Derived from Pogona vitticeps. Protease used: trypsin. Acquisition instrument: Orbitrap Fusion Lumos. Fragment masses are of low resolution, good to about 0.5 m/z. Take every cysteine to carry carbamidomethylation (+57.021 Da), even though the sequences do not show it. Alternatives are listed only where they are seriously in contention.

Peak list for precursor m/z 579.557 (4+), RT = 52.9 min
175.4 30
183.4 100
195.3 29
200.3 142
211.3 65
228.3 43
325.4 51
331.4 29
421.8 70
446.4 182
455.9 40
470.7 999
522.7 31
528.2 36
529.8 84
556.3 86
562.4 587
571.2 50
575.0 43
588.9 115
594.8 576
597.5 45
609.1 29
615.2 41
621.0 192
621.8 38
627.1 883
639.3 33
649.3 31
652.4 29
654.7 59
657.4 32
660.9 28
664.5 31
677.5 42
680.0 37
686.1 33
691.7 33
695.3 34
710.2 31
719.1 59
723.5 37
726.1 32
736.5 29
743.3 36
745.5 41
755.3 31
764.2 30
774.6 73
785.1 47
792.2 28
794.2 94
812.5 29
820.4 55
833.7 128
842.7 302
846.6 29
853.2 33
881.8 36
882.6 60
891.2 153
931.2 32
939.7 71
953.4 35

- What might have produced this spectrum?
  {"NLPLPPPPPPRGGDLMGYDRR": "99%"}

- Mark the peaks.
  627.1 = y17+++, 562.4 = y15+++, 594.8 = y16+++, 842.7 = y15++, 446.4 = y3, 891.2 = y16++, 200.3 = a2, 833.7 = y15-H2O++, 588.9 = b11++, 794.2 = y14++, 556.3 = y15-H2O+++ or y15-NH3+++, 529.8 = y14+++, 228.3 = b2, 745.5 = y13++

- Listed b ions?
  b2 and b11.